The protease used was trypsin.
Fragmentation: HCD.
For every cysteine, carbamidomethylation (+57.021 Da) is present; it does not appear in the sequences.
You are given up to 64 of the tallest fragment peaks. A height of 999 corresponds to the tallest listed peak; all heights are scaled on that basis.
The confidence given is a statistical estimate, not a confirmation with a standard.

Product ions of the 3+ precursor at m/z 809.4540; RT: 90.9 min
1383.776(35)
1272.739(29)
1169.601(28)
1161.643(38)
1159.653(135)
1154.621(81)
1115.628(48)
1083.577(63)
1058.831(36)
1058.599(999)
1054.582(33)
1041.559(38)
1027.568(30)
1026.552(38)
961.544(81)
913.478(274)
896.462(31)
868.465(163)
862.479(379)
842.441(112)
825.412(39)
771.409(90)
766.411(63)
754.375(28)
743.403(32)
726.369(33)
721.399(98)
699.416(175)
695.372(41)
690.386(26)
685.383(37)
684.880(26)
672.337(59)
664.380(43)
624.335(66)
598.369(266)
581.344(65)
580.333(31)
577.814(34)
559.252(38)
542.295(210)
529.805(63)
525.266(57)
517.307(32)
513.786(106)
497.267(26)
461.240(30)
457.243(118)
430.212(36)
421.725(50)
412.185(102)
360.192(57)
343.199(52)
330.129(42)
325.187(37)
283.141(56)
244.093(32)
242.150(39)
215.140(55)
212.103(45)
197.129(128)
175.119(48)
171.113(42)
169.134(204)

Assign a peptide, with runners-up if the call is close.
FPNAELVAALGALTPVYTPLNVR
Probability: 98%

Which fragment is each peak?
| m/z | ion |
|---|---|
| 1058.599 | y(9) |
| 862.479 | y(7) |
| 913.478 | b(9) |
| 598.369 | y(5) |
| 169.134 | int(PV-CO) |
| 699.416 | y(6) |
| 1159.653 | y(10) |
| 197.129 | int(PV) |
| 842.441 | b(8) |
| 412.185 | int(PNAE) |
| 771.409 | b(7) |
| 1154.621 | b(12) |
| 961.544 | y(8) |
| 624.335 | int(PNAELV) |
| 581.344 | y(5)-NH3 |
| 529.805 | y(9)++ |
| 1083.577 | b(11) |
| 672.337 | b(6) |
| 360.192 | int(PVY) |
| 525.266 | int(PNAEL) |
| 283.141 | int(PNA) |
| 215.140 | int(LT) |
| 343.199 | int(GALT) |
| 175.119 | y(1) |
| 212.103 | int(PN) |
| 171.113 | int(VA) |
| 825.412 | b(8)-NH3 |
| 242.150 | int(VAA) |
| 559.252 | b(5) |
| 1026.552 | b(10) |
| 325.187 | int(PLN) |
| 430.212 | b(4) |
| 1383.776 | y(13)-NH3 |
| 896.462 | b(9)-NH3 |
| 580.333 | y(10)++ |
| 461.240 | int(TPVY) |
| 1272.739 | y(11) |
| 754.375 | b(7)-NH3 |